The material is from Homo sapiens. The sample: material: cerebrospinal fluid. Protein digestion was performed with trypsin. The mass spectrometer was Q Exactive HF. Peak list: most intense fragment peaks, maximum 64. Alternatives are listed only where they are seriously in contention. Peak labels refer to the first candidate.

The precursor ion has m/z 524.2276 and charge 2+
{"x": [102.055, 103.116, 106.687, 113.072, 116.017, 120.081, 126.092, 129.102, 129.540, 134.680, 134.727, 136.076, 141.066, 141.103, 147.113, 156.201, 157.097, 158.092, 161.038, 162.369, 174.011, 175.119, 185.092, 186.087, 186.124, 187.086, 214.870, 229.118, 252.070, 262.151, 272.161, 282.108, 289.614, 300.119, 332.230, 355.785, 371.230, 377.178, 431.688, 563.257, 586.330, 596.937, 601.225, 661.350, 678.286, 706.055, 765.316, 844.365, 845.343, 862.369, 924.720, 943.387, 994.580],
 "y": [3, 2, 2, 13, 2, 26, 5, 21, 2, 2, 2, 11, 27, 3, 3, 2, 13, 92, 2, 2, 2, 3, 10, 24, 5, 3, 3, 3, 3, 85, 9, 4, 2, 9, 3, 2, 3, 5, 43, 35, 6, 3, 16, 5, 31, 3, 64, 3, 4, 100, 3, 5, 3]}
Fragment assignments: 175.119 y1 | 262.151 y2 | 377.178 y3 | 563.257 y4 | 678.286 y5 | 765.316 y6 | 862.369 y7 | 431.688 y7 2+ | 186.087 b2 | 844.365 y7-H2O | 845.343 y7-NH3 | 158.092 a2 | 157.097 internal-PS-CO | 185.092 internal-PS | 282.108 internal-PSD-H2O | 300.119 internal-PSD | 601.225 internal-PSDWD
Ranked matches:
- NAPSDWDSR [99%]
Elemental formula: C43H62N14O17; Monoisotopic mass: 1046.4417 Da; Mass error: -1.0 ppm; Intensity explained: 73%; Bond coverage: 7 of 8; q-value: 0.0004; Protein: Osteopontin (SPP1, P10451); Location: 212-220; Organism: Homo sapiens; Precursor neutral mass: 1046.441 Da; Cleavage: one end was not made by the enzyme; Stretches of unproven order: N1-A2